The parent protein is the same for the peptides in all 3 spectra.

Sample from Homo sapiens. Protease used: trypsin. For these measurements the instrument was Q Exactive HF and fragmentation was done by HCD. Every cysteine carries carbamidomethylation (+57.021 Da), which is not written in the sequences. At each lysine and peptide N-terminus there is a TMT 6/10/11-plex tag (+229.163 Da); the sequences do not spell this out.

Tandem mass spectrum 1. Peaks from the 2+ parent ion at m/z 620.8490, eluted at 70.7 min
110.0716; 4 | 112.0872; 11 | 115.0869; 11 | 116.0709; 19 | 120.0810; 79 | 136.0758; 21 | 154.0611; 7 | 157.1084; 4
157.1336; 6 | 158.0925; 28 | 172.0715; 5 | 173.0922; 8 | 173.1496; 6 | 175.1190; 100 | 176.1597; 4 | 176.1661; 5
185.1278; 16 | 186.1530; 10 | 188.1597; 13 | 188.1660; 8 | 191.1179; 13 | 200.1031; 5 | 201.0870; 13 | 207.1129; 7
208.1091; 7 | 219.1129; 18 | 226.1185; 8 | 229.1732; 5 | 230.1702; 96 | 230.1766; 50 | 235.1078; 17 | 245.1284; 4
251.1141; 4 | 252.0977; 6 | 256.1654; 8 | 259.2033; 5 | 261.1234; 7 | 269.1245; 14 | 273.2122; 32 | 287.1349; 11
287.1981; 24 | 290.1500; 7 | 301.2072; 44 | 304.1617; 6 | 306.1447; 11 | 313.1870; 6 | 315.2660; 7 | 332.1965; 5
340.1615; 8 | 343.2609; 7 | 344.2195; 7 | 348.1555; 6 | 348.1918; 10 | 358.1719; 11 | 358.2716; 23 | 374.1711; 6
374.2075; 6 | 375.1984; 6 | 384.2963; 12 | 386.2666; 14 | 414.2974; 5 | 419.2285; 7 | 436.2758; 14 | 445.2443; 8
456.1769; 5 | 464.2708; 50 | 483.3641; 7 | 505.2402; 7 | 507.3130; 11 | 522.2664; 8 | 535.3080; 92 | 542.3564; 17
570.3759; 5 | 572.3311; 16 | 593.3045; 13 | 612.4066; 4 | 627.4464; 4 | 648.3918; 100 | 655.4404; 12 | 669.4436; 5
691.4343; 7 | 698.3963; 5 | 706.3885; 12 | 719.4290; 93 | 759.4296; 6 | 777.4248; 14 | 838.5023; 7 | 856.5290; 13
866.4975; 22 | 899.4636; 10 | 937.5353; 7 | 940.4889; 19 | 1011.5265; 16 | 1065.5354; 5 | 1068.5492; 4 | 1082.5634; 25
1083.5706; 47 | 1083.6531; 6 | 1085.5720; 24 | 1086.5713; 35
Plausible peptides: {"AYALAFAER": "very high"}
Peak identities: [(112.0872, "immonium R-NH3"), (120.0810, "immonium F"), (136.0758, "immonium Y"), (157.1084, "y1-H2O"), (157.1336, "int AL-CO"), (158.0925, "y1-NH3"), (173.0922, "int AE-CO"), (175.1190, "y1"), (185.1278, "int AL"), (191.1179, "int AF-CO"), (201.0870, "int AE"), (207.1129, "int YA-CO"), (219.1129, "int AF"), (230.1702, "cleaved tag"), (235.1078, "int YA"), (256.1654, "int ALA"), (273.2122, "a1"), (287.1349, "y2-NH3"), (290.1500, "int AFA"), (301.2072, "b1"), (304.1617, "y2"), (332.1965, "int LAF"), (348.1555, "int FAE"), (348.1918, "int YAL"), (358.1719, "y3-NH3"), (375.1984, "y3"), (419.2285, "int YALA"), (436.2758, "a2"), (464.2708, "b2"), (505.2402, "y4-NH3"), (507.3130, "a3"), (522.2664, "y4"), (535.3080, "b3"), (593.3045, "y5"), (648.3918, "b4"), (691.4343, "a5"), (706.3885, "y6"), (719.4290, "b5"), (777.4248, "y7"), (838.5023, "a6"), (866.4975, "b6"), (937.5353, "b7"), (940.4889, "y8")]

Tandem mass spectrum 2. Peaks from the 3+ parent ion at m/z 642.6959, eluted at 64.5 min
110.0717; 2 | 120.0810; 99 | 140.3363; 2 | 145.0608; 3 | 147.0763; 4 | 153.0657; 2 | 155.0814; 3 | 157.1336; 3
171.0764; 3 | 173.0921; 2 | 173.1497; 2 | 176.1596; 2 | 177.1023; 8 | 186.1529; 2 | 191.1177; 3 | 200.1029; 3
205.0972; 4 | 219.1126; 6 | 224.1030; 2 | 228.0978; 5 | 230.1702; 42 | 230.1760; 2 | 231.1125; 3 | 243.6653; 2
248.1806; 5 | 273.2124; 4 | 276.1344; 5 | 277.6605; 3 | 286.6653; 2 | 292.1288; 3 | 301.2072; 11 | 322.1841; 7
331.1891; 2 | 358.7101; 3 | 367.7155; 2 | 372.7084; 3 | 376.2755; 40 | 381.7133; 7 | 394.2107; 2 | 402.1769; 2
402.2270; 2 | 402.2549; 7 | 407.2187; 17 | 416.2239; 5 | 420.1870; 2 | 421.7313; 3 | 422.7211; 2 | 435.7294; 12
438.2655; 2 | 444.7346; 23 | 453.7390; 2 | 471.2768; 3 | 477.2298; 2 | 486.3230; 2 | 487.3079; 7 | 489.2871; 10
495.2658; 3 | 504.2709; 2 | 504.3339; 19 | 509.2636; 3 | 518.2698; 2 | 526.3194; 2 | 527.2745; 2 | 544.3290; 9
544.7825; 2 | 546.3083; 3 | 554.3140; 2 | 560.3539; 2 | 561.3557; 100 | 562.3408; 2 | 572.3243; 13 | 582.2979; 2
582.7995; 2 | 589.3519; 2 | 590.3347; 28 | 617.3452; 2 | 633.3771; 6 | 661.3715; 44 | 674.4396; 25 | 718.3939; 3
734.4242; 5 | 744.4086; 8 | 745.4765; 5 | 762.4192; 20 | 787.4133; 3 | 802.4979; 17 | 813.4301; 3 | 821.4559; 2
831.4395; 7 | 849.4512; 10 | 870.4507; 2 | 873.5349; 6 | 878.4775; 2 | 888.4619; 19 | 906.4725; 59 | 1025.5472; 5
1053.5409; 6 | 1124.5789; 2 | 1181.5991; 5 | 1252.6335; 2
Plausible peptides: {"ATSTATSGFAGAIGQK": "very high"}
Peak identities: [(120.0810, "immonium F"), (145.0608, "int SG"), (155.0814, "int TA-H2O"), (173.0921, "int TA"), (177.1023, "int GF-CO"), (191.1177, "int FA-CO"), (200.1029, "int AGA"), (205.0972, "int GF"), (219.1126, "int FA"), (230.1702, "cleaved tag"), (273.2124, "a1"), (276.1344, "int GFA"), (292.1288, "int SGF"), (301.2072, "b1"), (376.2755, "y1"), (402.2549, "b2"), (471.2768, "b3-H2O"), (486.3230, "y2-H2O"), (487.3079, "y2-NH3"), (489.2871, "b3"), (504.3339, "y2"), (544.3290, "y3-NH3"), (561.3557, "y3"), (562.3408, "a4"), (572.3243, "b4-H2O"), (590.3347, "b4"), (633.3771, "a5"), (661.3715, "b5"), (674.4396, "y4"), (734.4242, "a6"), (744.4086, "b6-H2O"), (745.4765, "y5"), (762.4192, "b6"), (802.4979, "y6"), (813.4301, "y15^2"), (821.4559, "a7"), (831.4395, "b7-H2O"), (849.4512, "b7"), (873.5349, "y7"), (878.4775, "a8"), (888.4619, "b8-H2O"), (906.4725, "b8"), (1025.5472, "a9"), (1053.5409, "b9"), (1124.5789, "b10"), (1181.5991, "b11"), (1252.6335, "b12")]

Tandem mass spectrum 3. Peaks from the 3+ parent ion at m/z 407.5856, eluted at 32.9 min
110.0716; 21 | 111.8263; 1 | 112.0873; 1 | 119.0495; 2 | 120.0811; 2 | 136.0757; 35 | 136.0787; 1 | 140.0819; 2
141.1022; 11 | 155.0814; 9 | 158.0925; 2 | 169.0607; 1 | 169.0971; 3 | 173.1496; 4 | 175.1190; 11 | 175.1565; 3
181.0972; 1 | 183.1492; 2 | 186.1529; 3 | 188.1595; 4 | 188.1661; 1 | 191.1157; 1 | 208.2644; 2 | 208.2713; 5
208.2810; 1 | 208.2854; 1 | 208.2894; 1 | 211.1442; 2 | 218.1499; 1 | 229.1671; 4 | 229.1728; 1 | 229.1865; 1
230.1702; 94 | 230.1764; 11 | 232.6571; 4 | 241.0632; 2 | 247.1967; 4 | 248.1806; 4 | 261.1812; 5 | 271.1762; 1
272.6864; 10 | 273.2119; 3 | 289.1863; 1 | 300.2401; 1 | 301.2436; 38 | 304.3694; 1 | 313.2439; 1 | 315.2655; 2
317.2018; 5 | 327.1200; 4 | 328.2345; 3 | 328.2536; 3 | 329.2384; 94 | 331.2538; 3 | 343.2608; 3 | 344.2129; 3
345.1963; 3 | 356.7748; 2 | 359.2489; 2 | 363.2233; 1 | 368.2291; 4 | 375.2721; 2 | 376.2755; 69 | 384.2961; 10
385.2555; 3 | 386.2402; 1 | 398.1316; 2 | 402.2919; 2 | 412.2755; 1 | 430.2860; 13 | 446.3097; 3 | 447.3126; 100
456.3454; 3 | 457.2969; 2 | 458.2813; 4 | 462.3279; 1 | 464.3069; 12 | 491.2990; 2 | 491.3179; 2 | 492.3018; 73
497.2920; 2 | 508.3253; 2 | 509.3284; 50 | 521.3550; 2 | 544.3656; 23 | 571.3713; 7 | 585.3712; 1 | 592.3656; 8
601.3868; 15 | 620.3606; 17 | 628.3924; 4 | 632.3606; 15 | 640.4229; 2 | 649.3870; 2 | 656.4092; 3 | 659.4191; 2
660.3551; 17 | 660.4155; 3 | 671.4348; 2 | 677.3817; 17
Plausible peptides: {"VYQGPAK": "very high"}
Peak identities: [(136.0757, "immonium Y"), (141.1022, "int PA-CO"), (155.0814, "int GP"), (169.0971, "int PA"), (230.1702, "cleaved tag"), (272.6864, "y3^2"), (301.2436, "a1"), (329.2384, "b1"), (359.2489, "y1-NH3"), (376.2755, "y1"), (430.2860, "y2-NH3"), (447.3126, "y2"), (464.3069, "a2"), (492.3018, "b2"), (544.3656, "y3"), (592.3656, "a3"), (601.3868, "y4"), (620.3606, "b3"), (649.3870, "a4"), (660.3551, "b4-NH3"), (677.3817, "b4")]

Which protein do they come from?
Peroxisomal multifunctional enzyme type 2 (HSD17B4, P51659).

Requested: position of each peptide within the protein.
AYALAFAER (24-32), ATSTATSGFAGAIGQK (316-331), VYQGPAK (675-681).

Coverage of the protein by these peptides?
A total of 32 of 736 residues (4%).